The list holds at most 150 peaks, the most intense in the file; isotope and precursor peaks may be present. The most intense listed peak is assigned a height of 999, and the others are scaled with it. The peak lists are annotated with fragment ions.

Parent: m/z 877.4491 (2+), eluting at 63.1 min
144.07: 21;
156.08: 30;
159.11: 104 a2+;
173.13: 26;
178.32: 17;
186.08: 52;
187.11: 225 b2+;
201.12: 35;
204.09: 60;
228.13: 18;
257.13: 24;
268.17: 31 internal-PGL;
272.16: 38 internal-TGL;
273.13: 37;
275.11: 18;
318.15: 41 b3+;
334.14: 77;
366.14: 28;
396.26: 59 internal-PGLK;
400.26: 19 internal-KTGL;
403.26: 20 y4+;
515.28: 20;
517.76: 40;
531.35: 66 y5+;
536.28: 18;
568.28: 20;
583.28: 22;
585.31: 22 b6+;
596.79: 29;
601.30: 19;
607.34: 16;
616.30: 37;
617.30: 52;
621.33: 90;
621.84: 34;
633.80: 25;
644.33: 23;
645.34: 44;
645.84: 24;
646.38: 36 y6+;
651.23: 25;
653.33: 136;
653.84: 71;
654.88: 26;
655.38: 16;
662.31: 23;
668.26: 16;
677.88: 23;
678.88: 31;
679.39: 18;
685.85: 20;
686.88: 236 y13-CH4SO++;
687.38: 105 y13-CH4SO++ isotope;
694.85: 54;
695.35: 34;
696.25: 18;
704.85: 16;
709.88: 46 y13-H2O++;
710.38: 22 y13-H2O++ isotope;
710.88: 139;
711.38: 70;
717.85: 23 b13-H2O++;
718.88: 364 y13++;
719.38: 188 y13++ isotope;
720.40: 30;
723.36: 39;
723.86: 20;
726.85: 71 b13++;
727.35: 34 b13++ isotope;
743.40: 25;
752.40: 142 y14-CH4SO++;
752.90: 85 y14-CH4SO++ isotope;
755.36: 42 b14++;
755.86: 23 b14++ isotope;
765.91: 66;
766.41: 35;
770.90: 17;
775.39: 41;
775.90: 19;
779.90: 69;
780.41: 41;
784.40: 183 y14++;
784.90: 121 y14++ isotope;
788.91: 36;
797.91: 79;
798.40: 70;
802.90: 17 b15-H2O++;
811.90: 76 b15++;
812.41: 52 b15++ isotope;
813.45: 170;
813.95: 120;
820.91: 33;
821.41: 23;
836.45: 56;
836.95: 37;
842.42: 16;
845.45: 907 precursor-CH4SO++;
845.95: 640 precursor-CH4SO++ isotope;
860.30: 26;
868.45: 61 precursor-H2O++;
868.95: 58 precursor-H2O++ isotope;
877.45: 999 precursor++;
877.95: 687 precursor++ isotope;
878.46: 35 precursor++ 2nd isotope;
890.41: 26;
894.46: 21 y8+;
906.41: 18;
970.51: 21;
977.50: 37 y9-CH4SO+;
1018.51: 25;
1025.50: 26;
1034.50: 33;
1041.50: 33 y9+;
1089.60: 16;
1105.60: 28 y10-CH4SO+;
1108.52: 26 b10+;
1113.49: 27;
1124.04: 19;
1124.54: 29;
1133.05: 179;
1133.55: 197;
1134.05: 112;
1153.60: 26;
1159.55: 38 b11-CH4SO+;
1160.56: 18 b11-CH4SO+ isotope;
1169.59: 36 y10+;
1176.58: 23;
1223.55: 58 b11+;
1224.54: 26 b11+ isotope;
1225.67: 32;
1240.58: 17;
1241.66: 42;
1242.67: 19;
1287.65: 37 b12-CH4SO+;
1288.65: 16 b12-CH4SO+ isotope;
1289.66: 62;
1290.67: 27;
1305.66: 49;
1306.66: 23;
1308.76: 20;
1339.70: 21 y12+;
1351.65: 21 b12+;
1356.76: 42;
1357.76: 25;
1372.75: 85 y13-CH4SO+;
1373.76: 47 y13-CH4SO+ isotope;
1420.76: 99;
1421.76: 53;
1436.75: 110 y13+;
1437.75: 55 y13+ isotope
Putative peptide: SVMPGLKM(ox)TM(ox)DKTGLL
Estimated confidence: very strong
Mods: oxidation on M8 and oxidation on M10; Mass error: +0.7 ppm; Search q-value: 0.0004; From protein: Inter-alpha-trypsin inhibitor heavy chain H4 (ITIH4, Q14624); Order taken from the database: S1-V2, G5-L6, T9-M10

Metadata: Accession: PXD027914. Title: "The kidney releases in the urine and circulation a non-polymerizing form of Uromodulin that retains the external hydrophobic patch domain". Material from Homo sapiens was analysed. The sample: method: Orbitrap Fusion Lumos, chymotrypsin digest, EThcD. The proteins were cleaved with chymotrypsin. Which fragmentation method? HCD.